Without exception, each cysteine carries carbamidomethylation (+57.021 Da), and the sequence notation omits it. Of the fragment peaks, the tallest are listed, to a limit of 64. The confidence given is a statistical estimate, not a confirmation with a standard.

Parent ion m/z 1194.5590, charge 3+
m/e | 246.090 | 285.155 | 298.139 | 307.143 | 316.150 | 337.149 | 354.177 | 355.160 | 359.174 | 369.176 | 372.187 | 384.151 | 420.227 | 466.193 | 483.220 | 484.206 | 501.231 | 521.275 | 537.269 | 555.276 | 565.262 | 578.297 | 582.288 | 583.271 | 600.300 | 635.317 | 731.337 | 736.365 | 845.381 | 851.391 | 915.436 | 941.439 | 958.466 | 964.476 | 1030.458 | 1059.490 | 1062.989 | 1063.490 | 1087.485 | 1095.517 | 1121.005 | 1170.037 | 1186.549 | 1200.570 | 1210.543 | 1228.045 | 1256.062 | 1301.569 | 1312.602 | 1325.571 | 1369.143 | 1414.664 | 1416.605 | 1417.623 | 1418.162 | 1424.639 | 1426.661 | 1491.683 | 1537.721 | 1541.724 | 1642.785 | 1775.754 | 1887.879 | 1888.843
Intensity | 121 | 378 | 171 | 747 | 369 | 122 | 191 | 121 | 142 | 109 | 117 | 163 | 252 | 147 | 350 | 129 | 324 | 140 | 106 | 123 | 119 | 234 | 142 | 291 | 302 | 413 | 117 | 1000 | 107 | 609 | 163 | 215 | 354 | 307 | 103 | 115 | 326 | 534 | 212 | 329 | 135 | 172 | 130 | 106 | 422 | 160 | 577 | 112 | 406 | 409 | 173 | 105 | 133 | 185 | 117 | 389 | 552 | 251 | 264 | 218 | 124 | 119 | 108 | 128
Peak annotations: y2 (307.143) | y3 (420.227) | y4 (521.275) | y5 (578.297) | y6 (635.317) | y7 (736.365) | y8 (851.391) | y9 (964.476) | y10 (1095.517) | y11 (1210.543) | y12 (1325.571) | y13 (1424.639) | y14 (1537.721) | y19++ (1062.989) | y21++ (1170.037) | y23++ (1256.062) | y24++ (1312.602) | y25++ (1369.143) | y27++ (1491.683) | b3 (285.155) | b4 (372.187) | b5 (501.231) | b6 (600.300) | b7 (731.337) | b8 (845.381) | b9 (958.466) | b4-H2O (354.177) | b4-NH3 (355.160) | b5-H2O (483.220) | b5-NH3 (484.206) | b6-H2O (582.288) | b6-NH3 (583.271) | b9-NH3 (941.439) | int. MN (246.090) | int. VSE-H2O (298.139) | int. VSE (316.150) | int. MNL (359.174) | y19++ iso1 (1063.490)
Proposed peptide: ANVSEVMNLIGDVDGRDCVIVDDMIDTGGTLCK [confident]
Monoisotopic mass: 3580.6518 Da
Intensity explained: 75%
Cleavages seen: 23 of 32
From protein: Ribose-phosphate pyrophosphokinase (prs, B6EHH1)
Protein positions: 216-248

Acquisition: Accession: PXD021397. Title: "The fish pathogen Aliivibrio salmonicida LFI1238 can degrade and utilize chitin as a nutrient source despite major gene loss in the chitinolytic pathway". Biological source: Aliivibrio salmonicida LFI1238. Sample details: strain: LFI1238; medium: minimal medium with 1% beta-chitin as sole carbon source; time: mid-exponential phase. Enzymatic digestion was performed using trypsin. Mass spectrometer Q Exactive, fragmentation HCD.